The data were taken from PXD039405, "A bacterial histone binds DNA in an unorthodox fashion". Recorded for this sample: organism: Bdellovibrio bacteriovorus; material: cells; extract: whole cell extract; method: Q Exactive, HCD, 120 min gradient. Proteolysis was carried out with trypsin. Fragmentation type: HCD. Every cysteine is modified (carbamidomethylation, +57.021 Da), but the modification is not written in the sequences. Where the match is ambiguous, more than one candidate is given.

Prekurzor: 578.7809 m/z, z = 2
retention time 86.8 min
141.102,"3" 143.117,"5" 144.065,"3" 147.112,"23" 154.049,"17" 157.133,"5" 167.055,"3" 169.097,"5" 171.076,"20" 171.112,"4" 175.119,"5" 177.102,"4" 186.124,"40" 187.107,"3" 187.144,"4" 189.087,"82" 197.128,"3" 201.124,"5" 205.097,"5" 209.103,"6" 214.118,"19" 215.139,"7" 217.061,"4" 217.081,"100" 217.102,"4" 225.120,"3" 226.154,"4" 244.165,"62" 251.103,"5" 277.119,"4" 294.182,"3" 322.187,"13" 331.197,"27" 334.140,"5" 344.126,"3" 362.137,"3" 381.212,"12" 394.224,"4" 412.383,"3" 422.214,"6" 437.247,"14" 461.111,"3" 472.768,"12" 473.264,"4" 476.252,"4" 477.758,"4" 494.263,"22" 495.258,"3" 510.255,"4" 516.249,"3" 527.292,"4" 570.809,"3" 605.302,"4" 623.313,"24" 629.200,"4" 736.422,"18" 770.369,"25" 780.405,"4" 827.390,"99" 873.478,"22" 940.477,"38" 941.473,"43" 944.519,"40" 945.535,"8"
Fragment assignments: 147.11 y1 | 244.17 y2 | 331.20 y3 | 494.26 y4 | 770.37 y6 | 827.39 y7 | 940.48 y8 | 217.08 b2 | 226.15 y2-H2O | 476.25 y4-H2O | 516.25 b5-H2O | 189.09 a2 | 143.12 internal LG-CO | 171.11 internal LG | 177.10 internal GF-CO | 205.10 internal GF | 251.10 internal YS | 277.12 internal FE | 334.14 internal GFE | 941.47 y8 iso1
Putative IDs: {"SELGFEYSPK": "confident"}
Modified residues: none | Formula: C53H77N11O18 | Cleavages seen: 7 of 9 | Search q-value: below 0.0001 | Protein match: Aspartate aminotransferase (B9G79_15305, A0A1Z3NBH5) | Protein's organism: Bdellovibrio bacteriovorus | Order not shown by the fragments: S1-E2, F5-E6
Probable second peptide in the scan: NVAHILESFK (2+), giving 214.12 b2 | 294.18 y2 | 381.21 y3 | 422.21 b4 | 510.26 y4 | 736.42 y6 | 873.48 y7 | 944.52 y8